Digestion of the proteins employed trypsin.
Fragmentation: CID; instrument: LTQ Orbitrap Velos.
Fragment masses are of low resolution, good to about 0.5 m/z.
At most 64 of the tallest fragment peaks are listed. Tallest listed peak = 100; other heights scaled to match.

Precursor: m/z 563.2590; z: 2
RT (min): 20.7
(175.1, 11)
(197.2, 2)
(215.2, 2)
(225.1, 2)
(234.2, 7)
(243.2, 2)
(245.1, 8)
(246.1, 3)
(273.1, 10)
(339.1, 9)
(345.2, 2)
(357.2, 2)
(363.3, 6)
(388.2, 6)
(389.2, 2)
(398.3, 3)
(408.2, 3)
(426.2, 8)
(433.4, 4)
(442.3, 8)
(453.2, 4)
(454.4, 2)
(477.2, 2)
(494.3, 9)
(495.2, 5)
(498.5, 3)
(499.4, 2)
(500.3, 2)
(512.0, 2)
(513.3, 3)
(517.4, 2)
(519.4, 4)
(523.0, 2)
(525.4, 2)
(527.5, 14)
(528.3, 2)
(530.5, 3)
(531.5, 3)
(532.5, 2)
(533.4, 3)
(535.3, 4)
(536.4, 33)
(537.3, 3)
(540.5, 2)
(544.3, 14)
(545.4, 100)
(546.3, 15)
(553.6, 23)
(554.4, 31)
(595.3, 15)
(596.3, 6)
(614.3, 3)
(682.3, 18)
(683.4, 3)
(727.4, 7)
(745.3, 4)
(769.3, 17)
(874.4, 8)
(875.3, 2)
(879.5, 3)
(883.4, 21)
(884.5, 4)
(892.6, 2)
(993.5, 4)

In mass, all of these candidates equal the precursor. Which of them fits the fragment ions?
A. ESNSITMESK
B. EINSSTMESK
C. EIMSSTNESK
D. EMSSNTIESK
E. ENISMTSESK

Option B.

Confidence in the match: 99%
Assigned peaks: 215.2 -> a2, 225.1 -> b2-H2O, 234.2 -> y2, 243.2 -> b2, 339.1 -> b3-H2O, 345.2 -> y3-H2O, 357.2 -> b3, 363.3 -> y3, 426.2 -> b4-H2O, 442.3 -> y8²⁺, 477.2 -> y4-NH3, 494.3 -> y4, 513.3 -> b5-H2O, 554.4 -> precursor-H2O²⁺, 595.3 -> y5, 596.3 -> y5 isotope, 614.3 -> b6-H2O, 682.3 -> y6, 683.4 -> y6 isotope, 745.3 -> b7-H2O, 769.3 -> y7, 874.4 -> b8-H2O, 883.4 -> y8, 884.5 -> y8 isotope